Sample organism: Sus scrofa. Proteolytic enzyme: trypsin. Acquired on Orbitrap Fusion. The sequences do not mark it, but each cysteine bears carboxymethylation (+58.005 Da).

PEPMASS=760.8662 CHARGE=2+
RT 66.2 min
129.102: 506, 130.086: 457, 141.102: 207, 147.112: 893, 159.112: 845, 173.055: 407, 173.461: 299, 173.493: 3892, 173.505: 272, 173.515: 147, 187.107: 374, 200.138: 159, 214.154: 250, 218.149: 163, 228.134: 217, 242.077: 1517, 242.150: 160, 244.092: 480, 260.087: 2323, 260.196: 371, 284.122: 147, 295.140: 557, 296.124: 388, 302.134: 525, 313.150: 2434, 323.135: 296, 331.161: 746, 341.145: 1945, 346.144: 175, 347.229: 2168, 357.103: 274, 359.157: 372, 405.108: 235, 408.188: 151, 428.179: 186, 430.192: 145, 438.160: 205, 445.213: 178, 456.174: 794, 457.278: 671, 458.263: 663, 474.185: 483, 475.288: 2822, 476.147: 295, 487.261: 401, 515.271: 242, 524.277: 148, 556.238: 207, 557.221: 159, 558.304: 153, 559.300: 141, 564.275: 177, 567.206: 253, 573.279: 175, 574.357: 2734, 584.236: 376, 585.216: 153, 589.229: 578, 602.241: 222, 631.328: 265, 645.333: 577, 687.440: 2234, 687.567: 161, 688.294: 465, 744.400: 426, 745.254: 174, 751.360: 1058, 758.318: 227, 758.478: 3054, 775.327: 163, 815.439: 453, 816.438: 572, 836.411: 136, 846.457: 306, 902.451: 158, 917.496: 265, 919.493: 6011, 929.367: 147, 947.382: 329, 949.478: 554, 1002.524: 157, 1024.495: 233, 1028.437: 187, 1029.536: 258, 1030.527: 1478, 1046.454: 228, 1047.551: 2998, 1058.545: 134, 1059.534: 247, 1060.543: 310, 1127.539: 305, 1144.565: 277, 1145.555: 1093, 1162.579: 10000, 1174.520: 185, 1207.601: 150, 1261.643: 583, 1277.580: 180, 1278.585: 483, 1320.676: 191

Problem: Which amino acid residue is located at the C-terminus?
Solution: The residue is lysine (K).

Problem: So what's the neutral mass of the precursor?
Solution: The m/z less the proton mass (1.00728), all multiplied by 2, is 1519.718 Da.

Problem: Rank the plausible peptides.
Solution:
1) GDSVDQCALVQSIK, very high, 99%

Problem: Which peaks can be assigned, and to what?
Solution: 129.102 is y1-H2O | 130.086 is y1-NH3 | 147.112 is y1 | 159.112 is int. SV-CO | 173.055 is b2 | 187.107 is int. SV | 200.138 is int. VQ-CO | 228.134 is int. VQ | 242.077 is b3-H2O | 244.092 is int. DQ | 260.087 is b3 | 260.196 is y2 | 284.122 is int. DSV-H2O | 302.134 is int. DSV | 331.161 is a4 | 341.145 is b4-H2O | 346.144 is int. CAL | 347.229 is y3 | 359.157 is b4 | 405.108 is int. DQC | 430.192 is int. SVDQ | 445.213 is int. CALV | 456.174 is b5-H2O | 457.278 is y4-H2O | 458.263 is y4-NH3 | 474.185 is b5 | 475.288 is y4 | 476.147 is int. DQCA | 515.271 is y9-H2O(2+) | 524.277 is y9(2+) | 573.279 is y10-NH3(2+) | 574.357 is y5 | 584.236 is b6-H2O | 585.216 is b6-NH3 | 602.241 is b6 | 631.328 is y11(2+) | 687.440 is y6 | 745.254 is b7-H2O | 758.478 is y7 | 919.493 is y8 | 929.367 is b9-H2O | 947.382 is b9 | 1028.437 is b10-H2O | 1029.536 is y9-H2O | 1030.527 is y9-NH3 | 1046.454 is b10 | 1047.551 is y9 | 1144.565 is y10-H2O | 1145.555 is y10-NH3 | 1162.579 is y10 | 1261.643 is y11
Probable second peptide in the scan: QLGCGWAVSAPGSAR/2 at m/z 759.36, with 242.150 is b2 | 487.261 is y5 | 645.333 is y7 | 744.400 is y8 | 815.439 is y9 | 1058.545 is y11